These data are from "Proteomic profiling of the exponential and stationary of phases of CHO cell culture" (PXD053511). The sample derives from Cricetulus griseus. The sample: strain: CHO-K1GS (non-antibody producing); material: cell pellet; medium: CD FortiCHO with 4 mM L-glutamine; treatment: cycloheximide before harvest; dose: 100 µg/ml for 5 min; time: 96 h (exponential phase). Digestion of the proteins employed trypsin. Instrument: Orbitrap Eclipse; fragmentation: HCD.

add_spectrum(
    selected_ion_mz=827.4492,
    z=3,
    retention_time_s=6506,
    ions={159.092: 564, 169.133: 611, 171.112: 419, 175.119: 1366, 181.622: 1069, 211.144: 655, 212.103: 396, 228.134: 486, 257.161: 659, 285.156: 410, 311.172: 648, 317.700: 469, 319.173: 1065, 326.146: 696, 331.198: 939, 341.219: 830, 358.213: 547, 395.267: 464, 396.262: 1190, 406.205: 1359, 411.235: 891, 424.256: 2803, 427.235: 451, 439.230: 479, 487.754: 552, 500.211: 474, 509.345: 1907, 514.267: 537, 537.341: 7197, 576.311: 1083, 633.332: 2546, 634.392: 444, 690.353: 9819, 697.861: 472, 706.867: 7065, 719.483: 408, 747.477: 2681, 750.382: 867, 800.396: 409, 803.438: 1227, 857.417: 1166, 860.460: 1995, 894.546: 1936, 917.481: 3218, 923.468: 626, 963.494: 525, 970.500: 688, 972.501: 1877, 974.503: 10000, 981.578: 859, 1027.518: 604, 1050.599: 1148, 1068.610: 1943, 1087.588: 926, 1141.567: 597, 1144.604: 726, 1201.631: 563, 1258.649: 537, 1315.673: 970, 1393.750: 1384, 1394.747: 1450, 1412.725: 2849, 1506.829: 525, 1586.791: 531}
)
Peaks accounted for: 175.119 y1; 319.173 y3; 406.205 y4; 576.311 y6; 633.332 y7; 690.353 y8; 803.438 y9; 860.460 y10; 917.481 y11; 974.503 y12; 487.754 y12++; 1087.588 y13; 1144.604 y14; 1201.631 y15; 1258.649 y16; 1315.673 y17; 1412.725 y18; 706.867 y18++; 750.382 y19++; 1586.791 y20; 972.501 y23++; 311.172 b4; 424.256 b5; 537.341 b6; 634.392 b7; 747.477 b8; 894.546 b9; 981.578 b10; 1068.610 b11; 1393.750 b16; 1506.829 b17; 697.861 y18-H2O++; 963.494 y23-H2O++; 1050.599 b11-H2O; 169.133 a2; 396.262 a5; 509.345 a6; 719.483 a8; 171.112 GL internal; 211.144 LP internal; 212.103 PGG internal; 228.134 GGL internal; 285.156 GGGL internal; 326.146 PGGGG internal; 341.219 GGLL internal; 358.213 PLF internal; 439.230 PGGGGL internal; 1394.747 b16 13C
Proposed peptides:
#1 PVGGLLPLFSSPGGGGLGGGLGGGLSGSR 0.99
Mods: none; Formula: C109H178N32O34; Theoretical neutral mass: 2479.3183 Da; Share of listed intensity explained: 89%; Protein: alpha-1,2-Mannosidase (Man1a1, A0A9J7FI07); Protein positions: 93-121; Protein's organism: Cricetulus griseus